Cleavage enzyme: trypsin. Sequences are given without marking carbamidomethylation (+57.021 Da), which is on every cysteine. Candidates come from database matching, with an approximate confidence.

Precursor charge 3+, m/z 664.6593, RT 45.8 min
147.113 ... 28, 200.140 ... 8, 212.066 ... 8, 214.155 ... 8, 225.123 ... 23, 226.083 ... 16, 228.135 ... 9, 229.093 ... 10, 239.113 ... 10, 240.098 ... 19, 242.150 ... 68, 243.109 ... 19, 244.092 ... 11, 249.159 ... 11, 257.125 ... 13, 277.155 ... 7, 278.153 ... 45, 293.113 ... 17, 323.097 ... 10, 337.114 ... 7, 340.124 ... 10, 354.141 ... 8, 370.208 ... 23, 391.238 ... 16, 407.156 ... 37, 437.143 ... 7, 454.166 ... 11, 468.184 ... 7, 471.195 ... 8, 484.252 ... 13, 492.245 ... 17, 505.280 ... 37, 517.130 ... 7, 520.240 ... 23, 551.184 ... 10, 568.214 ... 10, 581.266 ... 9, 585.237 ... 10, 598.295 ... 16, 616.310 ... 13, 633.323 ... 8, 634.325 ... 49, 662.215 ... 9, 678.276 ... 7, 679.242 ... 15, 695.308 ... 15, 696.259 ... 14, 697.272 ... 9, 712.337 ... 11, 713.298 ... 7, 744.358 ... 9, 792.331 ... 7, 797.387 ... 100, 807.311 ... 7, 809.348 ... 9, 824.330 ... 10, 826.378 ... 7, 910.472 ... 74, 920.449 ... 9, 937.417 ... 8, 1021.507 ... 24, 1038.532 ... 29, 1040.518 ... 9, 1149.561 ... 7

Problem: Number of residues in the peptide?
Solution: Residues: 16.

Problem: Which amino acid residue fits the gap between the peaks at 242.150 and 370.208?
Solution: The distance between the peaks is 128.058, which fits the residue mass of glutamine (Q), 128.059.

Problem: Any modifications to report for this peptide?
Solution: No reportable modification.

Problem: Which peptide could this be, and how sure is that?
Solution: IQQNNNNQQLYENIMK (very strong, 99%)

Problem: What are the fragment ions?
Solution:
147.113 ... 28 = y1, 200.140 ... 8 = internal NI-CO, 212.066 ... 8 = ?, 214.155 ... 8 = a2, 225.123 ... 23 = b2-NH3, 226.083 ... 16 = internal EN-H2O, 228.135 ... 9 = internal NI, 229.093 ... 10 = internal NN, 239.113 ... 10 = ?, 240.098 ... 19 = ?, 242.150 ... 68 = b2, 243.109 ... 19 = internal QN, 244.092 ... 11 = internal EN, 249.159 ... 11 = internal LY-CO, 257.125 ... 13 = internal QQ, 277.155 ... 7 = internal LY, 278.153 ... 45 = y2, 293.113 ... 17 = internal YE, 323.097 ... 10 = ?, 337.114 ... 7 = ?, 340.124 ... 10 = ?, 354.141 ... 8 = ?, 370.208 ... 23 = b3, 391.238 ... 16 = y3, 407.156 ... 37 = internal YEN, 437.143 ... 7 = ?, 454.166 ... 11 = ?, 468.184 ... 7 = ?, 471.195 ... 8 = internal QNNN, 484.252 ... 13 = b4, 492.245 ... 17 = ?, 505.280 ... 37 = y4, 517.130 ... 7 = ?, 520.240 ... 23 = internal LYEN, 551.184 ... 10 = ?, 568.214 ... 10 = ?, 581.266 ... 9 = b5-NH3, 585.237 ... 10 = ?, 598.295 ... 16 = b5, 616.310 ... 13 = y5-H2O, 633.323 ... 8 = ?, 634.325 ... 49 = y5, 662.215 ... 9 = ?, 678.276 ... 7 = ?, 679.242 ... 15 = ?, 695.308 ... 15 = b6-NH3, 696.259 ... 14 = ?, 697.272 ... 9 = ?, 712.337 ... 11 = b6, 713.298 ... 7 = ?, 744.358 ... 9 = ?, 792.331 ... 7 = ?, 797.387 ... 100 = y6, 807.311 ... 7 = ?, 809.348 ... 9 = b7-NH3, 824.330 ... 10 = ?, 826.378 ... 7 = b7, 910.472 ... 74 = y7, 920.449 ... 9 = ?, 937.417 ... 8 = b8-NH3, 1021.507 ... 24 = y8-NH3, 1038.532 ... 29 = y8, 1040.518 ... 9 = ?, 1149.561 ... 7 = y9-NH3

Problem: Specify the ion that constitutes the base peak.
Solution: At m/z 797.387 the ion is y6, which denotes the last 6 residues (YENIMK), charge 1+.